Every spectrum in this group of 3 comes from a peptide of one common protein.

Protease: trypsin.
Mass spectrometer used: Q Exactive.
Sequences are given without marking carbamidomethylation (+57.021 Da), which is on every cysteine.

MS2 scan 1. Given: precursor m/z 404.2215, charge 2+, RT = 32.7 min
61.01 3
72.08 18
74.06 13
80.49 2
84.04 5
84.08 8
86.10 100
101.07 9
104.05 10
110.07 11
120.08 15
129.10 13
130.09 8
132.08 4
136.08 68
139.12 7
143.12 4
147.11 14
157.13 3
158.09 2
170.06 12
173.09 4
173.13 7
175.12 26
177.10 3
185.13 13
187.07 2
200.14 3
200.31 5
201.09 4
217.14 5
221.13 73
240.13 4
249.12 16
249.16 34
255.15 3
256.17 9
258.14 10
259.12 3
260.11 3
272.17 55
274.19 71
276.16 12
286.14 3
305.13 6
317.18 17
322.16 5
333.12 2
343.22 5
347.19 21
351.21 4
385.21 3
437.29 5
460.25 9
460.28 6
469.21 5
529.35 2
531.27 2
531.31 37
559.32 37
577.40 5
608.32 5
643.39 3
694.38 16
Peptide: TFVADVR
ID confidence: 0.90
Competing matches: -
Marked peaks: 221.13: a2, 274.19: y2, 559.32: y5, 175.12: y1, 72.08: V immonium, 249.12: b2, 120.08: F immonium, 74.06: a1, 460.25: y4, 385.21: int. VADV, 286.14: int. VAD, 158.09: y1-17

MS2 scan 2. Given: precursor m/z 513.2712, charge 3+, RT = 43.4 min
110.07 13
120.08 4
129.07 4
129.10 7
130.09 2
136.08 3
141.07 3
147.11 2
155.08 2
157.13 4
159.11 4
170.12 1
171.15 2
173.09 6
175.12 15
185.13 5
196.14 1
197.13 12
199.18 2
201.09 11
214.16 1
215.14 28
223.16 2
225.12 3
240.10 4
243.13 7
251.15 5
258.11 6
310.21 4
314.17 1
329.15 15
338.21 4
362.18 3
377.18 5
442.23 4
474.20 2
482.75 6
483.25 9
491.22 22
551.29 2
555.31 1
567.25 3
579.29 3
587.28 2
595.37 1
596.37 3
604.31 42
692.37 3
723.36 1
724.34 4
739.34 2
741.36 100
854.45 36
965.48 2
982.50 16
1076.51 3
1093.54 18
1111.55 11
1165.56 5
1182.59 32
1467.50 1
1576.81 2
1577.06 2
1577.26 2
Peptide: ELIAEQIHLNSDR
ID confidence: 0.99
Competing matches: -
Marked peaks: 741.36: y6, 604.31: y5, 854.45: y7, 1182.59: y10, 215.14: a2, 491.22: y4, 1093.54: y9-18, 982.50: y8, 175.12: y1, 329.15: int. AEQ, 110.07: H immonium, 1111.55: y9, 201.09: int. AE, 483.25: y8-17^2, 243.13: b2, 482.75: y8-18^2, 173.09: int. AE-28, 258.11: int. EQ, 251.15: int. IH, 377.18: y3, 1165.56: y10-17, 185.13: int. IA, 724.34: y6-17, 240.10: int. EQ-18, 442.23: int. IAEQ, 157.13: int. IA-28, 338.21: b3-18, 225.12: b2-18, 362.18: y6-18^2, 223.16: int. IH-28, 587.28: y5-17, 474.20: y4-17, 965.48: y8-17, 723.36: y6-18, 314.17: int. IAE

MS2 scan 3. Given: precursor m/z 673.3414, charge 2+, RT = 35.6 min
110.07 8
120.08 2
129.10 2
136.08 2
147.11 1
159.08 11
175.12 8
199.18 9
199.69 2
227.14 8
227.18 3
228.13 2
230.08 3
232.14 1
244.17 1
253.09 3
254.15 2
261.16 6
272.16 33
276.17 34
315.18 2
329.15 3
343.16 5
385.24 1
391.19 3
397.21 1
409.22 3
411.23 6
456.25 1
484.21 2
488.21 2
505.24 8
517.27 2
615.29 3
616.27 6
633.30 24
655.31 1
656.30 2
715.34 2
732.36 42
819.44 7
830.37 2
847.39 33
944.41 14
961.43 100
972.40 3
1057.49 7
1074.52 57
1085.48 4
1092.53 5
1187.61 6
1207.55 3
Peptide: SAIINDVQNDTR
ID confidence: 0.99
Competing matches: -
Marked peaks: 961.43: y8, 1074.52: y9, 732.36: y6, 276.17: y2, 847.39: y7, 272.16: b3, 633.30: y5, 944.41: y8-17, 159.08: b2, 199.18: int. II-28, 175.12: y1, 505.24: y4, 1057.49: y9-17, 1187.61: y10, 616.27: y5-17, 343.16: int. IND, 230.08: int. ND, 391.19: y3, 329.15: int. NDV, 227.18: int. II, 615.29: y5-18, 715.34: y6-17, 488.21: y4-17, 830.37: y7-17, 228.13: int. IN, 254.15: b3-18, 244.17: a3, 456.25: int. IIND, 385.24: b4

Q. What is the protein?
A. GAF domain-containing protein (FUT82_07225, A0A0B7GTQ0, Treponema phagedenis).

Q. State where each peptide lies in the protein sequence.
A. SAIINDVQNDTR (94-105), ELIAEQIHLNSDR (230-242), TFVADVR (324-330).

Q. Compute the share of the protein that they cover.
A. 32/502 residues (6%).